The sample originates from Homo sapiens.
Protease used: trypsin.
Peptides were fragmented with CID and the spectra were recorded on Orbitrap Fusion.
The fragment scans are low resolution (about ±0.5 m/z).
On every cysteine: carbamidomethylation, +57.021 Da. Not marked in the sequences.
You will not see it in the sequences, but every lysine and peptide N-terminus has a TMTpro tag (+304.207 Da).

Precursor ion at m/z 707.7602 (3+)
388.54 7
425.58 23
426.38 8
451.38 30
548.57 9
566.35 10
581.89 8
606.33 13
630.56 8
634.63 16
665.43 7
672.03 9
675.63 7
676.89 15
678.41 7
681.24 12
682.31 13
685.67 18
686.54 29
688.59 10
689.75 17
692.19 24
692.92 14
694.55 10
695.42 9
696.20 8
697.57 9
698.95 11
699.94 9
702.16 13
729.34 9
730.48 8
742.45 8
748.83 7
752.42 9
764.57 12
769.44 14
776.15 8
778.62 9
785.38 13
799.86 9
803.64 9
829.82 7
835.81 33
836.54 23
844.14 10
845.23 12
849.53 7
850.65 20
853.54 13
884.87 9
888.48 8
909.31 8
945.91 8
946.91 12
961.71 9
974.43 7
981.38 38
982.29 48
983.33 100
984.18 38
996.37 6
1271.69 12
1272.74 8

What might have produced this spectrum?
KIPSSFTSVDK
ID confidence: near certain, 99%
Alternative assignments: nothing close

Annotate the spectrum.
835.81: b10++
451.38: y1
850.65: b2
685.67: b7++
692.92: y10++
853.54: y5
702.16: p-H2O+++
1271.69: y9
566.35: y2
729.34: b8++
778.62: b9++
752.42: y4
1272.74: y9 iso1
665.43: y3